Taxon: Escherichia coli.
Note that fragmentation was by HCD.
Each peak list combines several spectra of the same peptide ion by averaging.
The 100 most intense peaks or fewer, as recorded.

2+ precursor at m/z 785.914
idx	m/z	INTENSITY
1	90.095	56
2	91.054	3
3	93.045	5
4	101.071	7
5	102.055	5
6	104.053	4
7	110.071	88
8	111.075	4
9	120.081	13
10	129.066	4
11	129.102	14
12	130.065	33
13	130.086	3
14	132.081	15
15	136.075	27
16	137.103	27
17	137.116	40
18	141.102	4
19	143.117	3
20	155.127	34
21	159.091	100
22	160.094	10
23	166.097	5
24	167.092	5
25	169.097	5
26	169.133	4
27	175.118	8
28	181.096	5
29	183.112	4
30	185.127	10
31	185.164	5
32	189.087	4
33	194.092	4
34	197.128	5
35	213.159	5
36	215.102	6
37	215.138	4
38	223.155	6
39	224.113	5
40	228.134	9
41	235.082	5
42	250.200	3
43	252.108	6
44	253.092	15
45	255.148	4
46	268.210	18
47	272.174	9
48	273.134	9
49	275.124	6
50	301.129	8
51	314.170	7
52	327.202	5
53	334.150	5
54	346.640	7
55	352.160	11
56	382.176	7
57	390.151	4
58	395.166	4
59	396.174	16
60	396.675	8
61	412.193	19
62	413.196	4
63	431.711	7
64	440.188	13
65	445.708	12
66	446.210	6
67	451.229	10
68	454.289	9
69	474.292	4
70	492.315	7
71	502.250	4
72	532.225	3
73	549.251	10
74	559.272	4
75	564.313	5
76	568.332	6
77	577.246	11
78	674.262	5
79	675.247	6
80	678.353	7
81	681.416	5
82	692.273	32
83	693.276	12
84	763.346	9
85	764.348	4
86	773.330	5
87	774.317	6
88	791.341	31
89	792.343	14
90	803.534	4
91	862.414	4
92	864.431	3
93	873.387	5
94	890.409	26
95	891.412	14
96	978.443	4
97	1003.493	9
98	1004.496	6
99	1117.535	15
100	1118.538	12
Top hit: TSNHHDVVLNWLK(+8) (prob. 0.99)
PTMs: a heavy SILAC label on K13
Backbone bonds with an ion: 10 of 12
Protein match: Peroxiredoxin Bcp (bcp, P0AE52)
Species: Escherichia coli
Stretches of unproven order: T1-S2, N3-H4
Ions assigned: 155.127: y1; 268.210: y2; 454.289: y3; 568.332: y4; 681.416: y5; 189.087: b2; 440.188: b4; 577.246: b5; 692.273: b6; 346.640: b6²⁺; 791.341: b7; 396.174: b7²⁺; 890.409: b8; 445.708: b8²⁺; 1003.493: b9; 502.250: b9²⁺; 1117.535: b10; 559.272: b10²⁺; 137.116: y1-H2O; 250.200: y2-H2O; 674.262: b6-H2O; 675.247: b6-NH3; 773.330: b7-H2O; 774.317: b7-NH3; 873.387: b8-NH3; 412.193: a4; 549.251: a5; 763.346: a7; 862.414: a8; 185.164: internal VL-CO; 213.159: internal VL; 215.102: internal DV; 224.113: internal NH-CO; 228.134: internal LN; 252.108: internal NH; 253.092: internal HD; 273.134: internal NW-CO; 275.124: internal HH; 301.129: internal NW; 314.170: internal DVV; 327.202: internal VLN; 352.160: internal HDV; 390.151: internal HHD; 451.229: internal HDVV; 110.071: H immonium; 159.091: W immonium; 111.075: H immonium+i; 160.094: W immonium+i; 396.675: b7²⁺+i; 413.196: a4+i; 446.210: b8²⁺+i; 693.276: b6+i; 764.348: a7+i; 792.343: b7+i; 891.412: b8+i; 1004.496: b9+i; 1118.538: b10+i